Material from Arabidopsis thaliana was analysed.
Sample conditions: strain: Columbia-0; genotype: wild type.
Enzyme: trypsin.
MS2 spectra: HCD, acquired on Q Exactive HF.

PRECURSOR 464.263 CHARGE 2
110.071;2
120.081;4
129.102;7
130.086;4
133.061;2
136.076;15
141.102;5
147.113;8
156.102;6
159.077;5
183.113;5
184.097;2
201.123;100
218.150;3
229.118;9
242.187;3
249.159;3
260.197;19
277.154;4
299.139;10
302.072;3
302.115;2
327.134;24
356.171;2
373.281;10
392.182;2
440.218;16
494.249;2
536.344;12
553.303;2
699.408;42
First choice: DIYYILK, 0.90 or DIYYLLK, 0.10
Modifications: none; Calculated mass: 926.5113 Da; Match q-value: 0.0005
Annotated peaks (top candidate):
| m/z | ion |
|---|---|
| 129.102 | y1-H2O |
| 130.086 | y1-NH3 |
| 136.076 | immonium Y |
| 147.113 | y1 |
| 201.123 | a2 |
| 229.118 | b2 |
| 242.187 | y2-H2O |
| 249.159 | internal IY-CO |
| 260.197 | y2 |
| 277.154 | internal IY |
| 299.139 | internal YY-CO |
| 327.134 | internal YY |
| 373.281 | y3 |
| 392.182 | b3 |
| 440.218 | internal IYY |
| 536.344 | y4 |
| 553.303 | internal IYYI |
| 699.408 | y5 |